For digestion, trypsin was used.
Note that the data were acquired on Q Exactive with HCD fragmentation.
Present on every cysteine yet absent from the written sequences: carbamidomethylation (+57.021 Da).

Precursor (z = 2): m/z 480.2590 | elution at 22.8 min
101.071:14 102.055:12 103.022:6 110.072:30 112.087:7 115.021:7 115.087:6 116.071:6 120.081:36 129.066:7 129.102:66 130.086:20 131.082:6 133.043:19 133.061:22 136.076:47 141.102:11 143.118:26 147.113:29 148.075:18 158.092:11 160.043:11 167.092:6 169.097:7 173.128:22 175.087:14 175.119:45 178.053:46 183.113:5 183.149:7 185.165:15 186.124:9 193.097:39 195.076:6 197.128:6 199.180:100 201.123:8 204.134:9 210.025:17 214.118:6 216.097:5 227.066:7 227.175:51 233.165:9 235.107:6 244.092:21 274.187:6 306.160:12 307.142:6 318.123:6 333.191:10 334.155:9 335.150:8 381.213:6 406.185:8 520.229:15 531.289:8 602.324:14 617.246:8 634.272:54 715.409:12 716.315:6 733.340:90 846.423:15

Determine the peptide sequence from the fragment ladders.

The precursor m/z of 480.2590 at charge 2+ translates to a neutral mass of 958.503 Da.

y ladder, read from the C-terminal end, beginning with water plus a proton (19.018):
y1 175.119: +156.101 = R
y2 335.150: +160.031 = C(+57.02)
y3 406.185: +71.035 = A
y4 520.229: +114.044 = N
y5 634.272: +114.043 = N
y6 733.340: +99.068 = V
y7 846.423: +113.083 = L/I
Spacing between the final y ion and MH+: 113.09 = L/I

The spectrum is assigned to LLVNNACR, calculated mass 958.502 Da. The steps do not tell L from I, so the letters chosen there are not shown by the ladders.

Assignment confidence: confident
Fragment assignments: 112.09: Imm-R-NH3 | 133.04: Imm-C(cam) | 158.09: y(1)-NH3 | 175.12: y(1) | 199.18: a(2) | 227.18: b(2) | 318.12: y(2)-NH3 | 335.15: y(2) | 406.19: y(3) | 520.23: y(4) | 617.25: y(5)-NH3 | 634.27: y(5) | 716.32: y(6)-NH3 | 733.34: y(6) | 846.42: y(7)